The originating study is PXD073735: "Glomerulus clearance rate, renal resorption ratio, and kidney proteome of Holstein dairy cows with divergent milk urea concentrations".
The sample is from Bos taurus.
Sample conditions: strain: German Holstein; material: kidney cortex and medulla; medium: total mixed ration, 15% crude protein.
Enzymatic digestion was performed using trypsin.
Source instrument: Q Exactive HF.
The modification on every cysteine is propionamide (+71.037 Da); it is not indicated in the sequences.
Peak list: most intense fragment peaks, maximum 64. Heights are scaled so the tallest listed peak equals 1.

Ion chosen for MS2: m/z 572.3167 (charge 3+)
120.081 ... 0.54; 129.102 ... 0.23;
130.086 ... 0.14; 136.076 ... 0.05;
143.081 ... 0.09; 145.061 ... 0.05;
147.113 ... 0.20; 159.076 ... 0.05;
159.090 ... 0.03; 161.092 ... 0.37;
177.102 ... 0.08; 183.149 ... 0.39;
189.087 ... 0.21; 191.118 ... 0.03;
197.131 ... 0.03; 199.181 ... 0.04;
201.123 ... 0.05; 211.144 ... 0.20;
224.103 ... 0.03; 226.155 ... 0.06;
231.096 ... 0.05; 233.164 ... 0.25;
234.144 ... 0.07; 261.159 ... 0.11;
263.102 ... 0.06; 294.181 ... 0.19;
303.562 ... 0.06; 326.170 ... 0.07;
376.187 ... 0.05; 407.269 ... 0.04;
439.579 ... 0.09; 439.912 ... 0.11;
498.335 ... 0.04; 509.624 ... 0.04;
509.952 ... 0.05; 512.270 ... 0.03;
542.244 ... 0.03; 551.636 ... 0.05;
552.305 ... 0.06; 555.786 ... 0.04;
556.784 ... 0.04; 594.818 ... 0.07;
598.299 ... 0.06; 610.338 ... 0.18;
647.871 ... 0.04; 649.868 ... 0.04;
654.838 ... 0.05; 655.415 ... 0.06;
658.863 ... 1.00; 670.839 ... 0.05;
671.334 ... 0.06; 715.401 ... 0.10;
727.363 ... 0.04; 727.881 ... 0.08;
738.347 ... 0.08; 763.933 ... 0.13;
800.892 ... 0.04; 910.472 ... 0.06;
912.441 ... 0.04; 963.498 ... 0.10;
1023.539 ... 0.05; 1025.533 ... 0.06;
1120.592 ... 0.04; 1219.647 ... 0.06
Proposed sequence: TSPLPPGPSPEIIIFK plus a sodium ion in place of a proton (+21.982 Da), site not determined
Reliability: 40%
Neutral mass: 1713.928 Da
Assignments:
147.11 → y1 +K
294.18 → y2 +F
407.27 → y3 +I
610.34 → y11++
658.86 → y12++ +P
715.40 → y13++ +L
763.93 → y14++ +P
509.62 → y14+++
189.09 → b2 +TS
129.10 → y1-H2O
130.09 → y1-NH3
649.87 → y12-H2O++
161.09 → a2
183.15 → internal PL-CO
211.14 → internal PL
233.16 → internal IF-CO
261.16 → internal IF
120.08 → immonium F